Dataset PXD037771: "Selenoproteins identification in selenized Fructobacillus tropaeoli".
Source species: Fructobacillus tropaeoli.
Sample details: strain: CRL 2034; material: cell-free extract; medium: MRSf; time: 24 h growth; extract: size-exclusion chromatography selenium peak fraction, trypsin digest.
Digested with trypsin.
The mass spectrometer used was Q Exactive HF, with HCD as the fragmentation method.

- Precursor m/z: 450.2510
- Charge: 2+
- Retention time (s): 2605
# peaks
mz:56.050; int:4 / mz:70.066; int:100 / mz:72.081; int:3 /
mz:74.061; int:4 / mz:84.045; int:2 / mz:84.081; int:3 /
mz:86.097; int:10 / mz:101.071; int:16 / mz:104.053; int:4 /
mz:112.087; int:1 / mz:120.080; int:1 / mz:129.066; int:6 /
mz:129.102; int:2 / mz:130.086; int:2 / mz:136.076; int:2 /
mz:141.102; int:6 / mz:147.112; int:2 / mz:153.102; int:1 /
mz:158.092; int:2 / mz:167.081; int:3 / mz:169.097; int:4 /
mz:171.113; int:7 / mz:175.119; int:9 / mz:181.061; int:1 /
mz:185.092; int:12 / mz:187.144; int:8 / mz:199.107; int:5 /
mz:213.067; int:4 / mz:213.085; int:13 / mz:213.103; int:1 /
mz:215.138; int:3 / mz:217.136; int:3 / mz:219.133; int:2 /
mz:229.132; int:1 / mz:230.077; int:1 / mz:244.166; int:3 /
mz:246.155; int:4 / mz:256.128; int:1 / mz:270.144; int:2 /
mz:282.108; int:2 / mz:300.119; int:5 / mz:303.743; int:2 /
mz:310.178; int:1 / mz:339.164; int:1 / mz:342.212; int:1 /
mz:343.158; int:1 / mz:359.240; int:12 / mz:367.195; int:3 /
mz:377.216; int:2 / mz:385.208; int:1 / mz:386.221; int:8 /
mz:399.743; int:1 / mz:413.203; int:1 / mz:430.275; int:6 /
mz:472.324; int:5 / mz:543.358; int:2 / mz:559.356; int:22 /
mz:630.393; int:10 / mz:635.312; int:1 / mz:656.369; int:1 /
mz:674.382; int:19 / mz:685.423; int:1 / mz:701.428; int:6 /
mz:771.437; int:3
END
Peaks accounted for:
70.066: imm. P
559.356: y5+
674.382: y6+
101.071: a2+
213.085: internal PD
359.240: y3+
185.092: internal PD-CO
86.097: imm. L/I
175.119: y1+
386.221: y7++
141.102: internal AP-CO
129.066: b2+
300.119: internal PDS
472.324: y4+
169.097: internal AP
246.155: y2+
771.437: y7+
282.108: internal PDS-H2O
377.216: y7-H2O++
158.092: y1-NH3+
413.203: internal PDSI
342.212: y3-NH3+
656.369: y6-H2O+
112.087: imm. R-NH3
229.132: y2-NH3+
What it could be:
1) GAPDSILAR, 0.99
Modifications: none; Calculated monoisotopic mass: 898.4872 Da; Error: +0.2 ppm; Explained intensity: 70%; Bond coverage: 7 of 8; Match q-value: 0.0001; Protein match: P-type Ca(2+) transporter (pacL, A0A3F3H4F5); Measured neutral mass: 898.487 Da; Order taken from the database: G1-A2